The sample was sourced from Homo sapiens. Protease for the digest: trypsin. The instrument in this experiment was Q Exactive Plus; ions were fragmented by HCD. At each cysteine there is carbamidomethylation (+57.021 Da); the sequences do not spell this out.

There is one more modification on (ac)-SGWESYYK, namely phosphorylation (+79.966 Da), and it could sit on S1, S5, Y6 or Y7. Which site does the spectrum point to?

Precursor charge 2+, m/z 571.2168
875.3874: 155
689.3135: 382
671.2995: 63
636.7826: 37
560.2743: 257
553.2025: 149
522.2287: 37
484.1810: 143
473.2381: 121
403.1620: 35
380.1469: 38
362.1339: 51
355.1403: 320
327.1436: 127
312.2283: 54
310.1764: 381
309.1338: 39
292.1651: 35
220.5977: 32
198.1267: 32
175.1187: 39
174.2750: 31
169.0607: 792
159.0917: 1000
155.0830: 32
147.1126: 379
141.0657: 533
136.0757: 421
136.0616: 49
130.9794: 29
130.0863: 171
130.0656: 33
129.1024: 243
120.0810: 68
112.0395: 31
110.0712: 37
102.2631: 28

Judged by y4 at 560.2743, y5 at 689.3135 and y6 at 875.3874, the fit is to S1 and not to S5. Compatible with y4 at 560.2743, y5 at 689.3135 and y6 at 875.3874: S1. Not compatible: Y6. For y2 at 310.1764, y4 at 560.2743 and y5 at 689.3135, S1 gives a match and placement on Y7 gives none. The modified site is S1, giving (ac)-S(ph)GWESYYK.

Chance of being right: 0.99
Annotated peaks: 129.1024 -> y1-H2O, 130.0863 -> y1-NH3, 136.0757 -> immonium Y, 147.1126 -> y1, 159.0917 -> immonium W, 169.0607 -> b2-H3PO4, 292.1651 -> y2-H2O, 310.1764 -> y2, 355.1403 -> b3-H3PO4, 362.1339 -> internal-ESY-H2O, 380.1469 -> internal-ESY, 403.1620 -> internal-WES, 473.2381 -> y3, 484.1810 -> b4-H3PO4, 522.2287 -> p-H3PO4 2+, 560.2743 -> y4, 671.2995 -> y5-H2O, 689.3135 -> y5, 875.3874 -> y6